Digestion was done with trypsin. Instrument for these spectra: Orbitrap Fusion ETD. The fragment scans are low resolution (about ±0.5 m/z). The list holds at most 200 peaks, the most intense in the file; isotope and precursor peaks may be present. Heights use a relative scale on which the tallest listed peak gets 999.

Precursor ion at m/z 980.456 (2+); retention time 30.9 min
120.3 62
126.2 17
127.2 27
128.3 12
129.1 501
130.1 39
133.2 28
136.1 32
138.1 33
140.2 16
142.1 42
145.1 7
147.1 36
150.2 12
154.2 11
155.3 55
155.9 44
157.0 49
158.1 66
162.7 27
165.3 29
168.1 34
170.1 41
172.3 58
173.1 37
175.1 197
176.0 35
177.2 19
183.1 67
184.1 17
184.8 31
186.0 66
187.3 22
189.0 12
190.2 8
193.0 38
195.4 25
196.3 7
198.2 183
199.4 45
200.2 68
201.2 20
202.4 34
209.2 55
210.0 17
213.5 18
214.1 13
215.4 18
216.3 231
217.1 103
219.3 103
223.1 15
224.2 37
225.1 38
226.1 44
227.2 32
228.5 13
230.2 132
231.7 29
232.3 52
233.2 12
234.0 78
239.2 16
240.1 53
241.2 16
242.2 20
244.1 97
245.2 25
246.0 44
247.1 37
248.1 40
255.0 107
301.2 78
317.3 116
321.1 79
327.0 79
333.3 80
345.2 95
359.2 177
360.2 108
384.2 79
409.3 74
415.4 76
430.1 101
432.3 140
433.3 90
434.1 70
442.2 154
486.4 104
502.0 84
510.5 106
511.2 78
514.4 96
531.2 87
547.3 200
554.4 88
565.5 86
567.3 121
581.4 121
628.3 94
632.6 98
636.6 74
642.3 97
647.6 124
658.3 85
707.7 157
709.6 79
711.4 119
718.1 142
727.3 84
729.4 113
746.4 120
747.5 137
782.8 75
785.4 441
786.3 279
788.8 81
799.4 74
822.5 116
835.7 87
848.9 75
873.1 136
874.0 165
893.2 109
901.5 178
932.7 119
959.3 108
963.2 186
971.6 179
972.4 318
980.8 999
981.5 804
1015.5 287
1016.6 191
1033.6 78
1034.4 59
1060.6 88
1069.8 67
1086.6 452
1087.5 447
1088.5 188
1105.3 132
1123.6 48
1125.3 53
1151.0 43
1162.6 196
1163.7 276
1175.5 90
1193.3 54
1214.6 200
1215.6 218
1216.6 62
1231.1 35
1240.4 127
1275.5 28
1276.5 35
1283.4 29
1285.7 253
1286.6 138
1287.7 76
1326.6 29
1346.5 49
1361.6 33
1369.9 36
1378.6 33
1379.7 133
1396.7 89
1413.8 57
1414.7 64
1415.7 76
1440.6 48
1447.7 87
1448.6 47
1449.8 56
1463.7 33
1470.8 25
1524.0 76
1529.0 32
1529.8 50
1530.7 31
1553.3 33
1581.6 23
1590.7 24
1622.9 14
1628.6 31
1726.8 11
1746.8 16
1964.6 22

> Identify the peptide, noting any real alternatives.
#1 SKTDDQAKADDGFATAYR 0.99

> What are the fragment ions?
136.1 [immonium Y] | 175.1 [y1] | 198.2 [b2-H2O] | 216.3 [b2] | 317.3 [b3] | 409.3 [y3] | 432.3 [b4] | 547.3 [b5] | 581.4 [y5] | 658.3 [b6-NH3] | 707.7 [y13++] | 711.4 [y6-NH3] | 729.4 [b7-NH3] | 746.4 [b7] | 785.4 [y7] | 786.3 [y7 M+1] | 822.5 [y15++] | 873.1 [y16++] | 971.6 [parent-H2O++] | 972.4 [parent-NH3++] | 1015.5 [y9] | 1016.6 [y9 M+1] | 1060.6 [b10] | 1086.6 [y10] | 1175.5 [b11] | 1214.6 [y11] | 1215.6 [b12-NH3] | 1216.6 [b12-NH3 M+1] | 1285.7 [y12] | 1286.6 [y12 M+1] | 1361.6 [b13-H2O] | 1379.7 [b13] | 1396.7 [y13-NH3] | 1413.8 [y13] | 1622.9 [b16] | 1726.8 [y16-H2O]

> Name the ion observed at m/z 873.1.
At m/z 873.1 the ion is y16++, which denotes the last 16 residues (TDDQAKADDGFATAYR), charge 2+.